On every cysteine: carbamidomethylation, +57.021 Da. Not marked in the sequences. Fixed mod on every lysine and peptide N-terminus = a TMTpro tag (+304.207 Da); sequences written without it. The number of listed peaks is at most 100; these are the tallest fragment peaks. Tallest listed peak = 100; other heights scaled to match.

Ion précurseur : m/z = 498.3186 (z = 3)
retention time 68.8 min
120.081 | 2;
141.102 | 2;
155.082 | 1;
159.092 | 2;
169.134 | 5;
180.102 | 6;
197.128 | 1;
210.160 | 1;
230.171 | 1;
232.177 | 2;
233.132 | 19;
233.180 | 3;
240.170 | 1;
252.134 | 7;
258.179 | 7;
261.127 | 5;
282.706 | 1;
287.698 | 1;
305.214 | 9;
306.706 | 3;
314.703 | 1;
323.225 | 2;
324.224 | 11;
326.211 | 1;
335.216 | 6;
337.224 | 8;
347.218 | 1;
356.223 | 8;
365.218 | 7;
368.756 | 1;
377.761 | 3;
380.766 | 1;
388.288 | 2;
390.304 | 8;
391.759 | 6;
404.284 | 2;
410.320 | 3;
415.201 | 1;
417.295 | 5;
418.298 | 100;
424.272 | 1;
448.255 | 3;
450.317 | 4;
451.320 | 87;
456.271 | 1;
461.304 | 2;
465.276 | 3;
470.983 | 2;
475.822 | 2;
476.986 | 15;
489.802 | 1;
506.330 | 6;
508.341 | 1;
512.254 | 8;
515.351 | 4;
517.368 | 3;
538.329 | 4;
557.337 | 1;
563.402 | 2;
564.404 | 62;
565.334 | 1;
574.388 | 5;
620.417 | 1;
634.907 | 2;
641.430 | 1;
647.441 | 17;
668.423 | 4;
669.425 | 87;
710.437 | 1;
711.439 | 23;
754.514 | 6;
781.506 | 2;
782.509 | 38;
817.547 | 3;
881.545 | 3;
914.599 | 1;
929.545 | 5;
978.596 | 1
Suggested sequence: LPPGIM(ox)IK
Posterior probability: 99%
Modifications: oxidation on M6 | Molecular formula: C57[13C]14H123N11[15N]4O16S | Matched intensity: 82% | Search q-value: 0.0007 | Neutral mass: 1491.934 Da | Order not shown by the fragments: none
Fragment matches: 418.298 b1; 669.425 b4; 451.320 y1; 564.404 y2; 782.509 b5; 711.439 y3; 233.132 internal IM(ox)-CO; 647.441 y3-CH4SO; 476.986 parent-CH4SO³⁺; 324.224 y3-CH4SO²⁺; 305.214 intact tag; 390.304 a1; 512.254 internal PPGIM(ox); 356.223 y3²⁺; 365.218 internal PPGI; 252.134 internal PPG; 754.514 a5; 506.330 y7-CH4SO²⁺; 929.545 b6; 261.127 internal IM(ox); 538.329 y7²⁺; 515.351 b2; 881.545 y5; 817.547 y5-CH4SO; 489.802 y6²⁺; 155.082 internal PG; 415.201 internal PGIM(ox); 978.596 y6; 282.706 y2²⁺; 914.599 y6-CH4SO; 641.430 a4

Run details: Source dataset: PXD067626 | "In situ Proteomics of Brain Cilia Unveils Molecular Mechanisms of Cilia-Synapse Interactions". organism=Mus musculus. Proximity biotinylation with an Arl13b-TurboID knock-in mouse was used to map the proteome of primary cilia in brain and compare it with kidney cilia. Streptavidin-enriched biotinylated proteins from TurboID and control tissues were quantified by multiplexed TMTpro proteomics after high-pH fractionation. Sample conditions: extract: streptavidin-enriched biotinylated proteins; fraction: fraction 11. Proteins were digested with trypsin. Fragmented using HCD.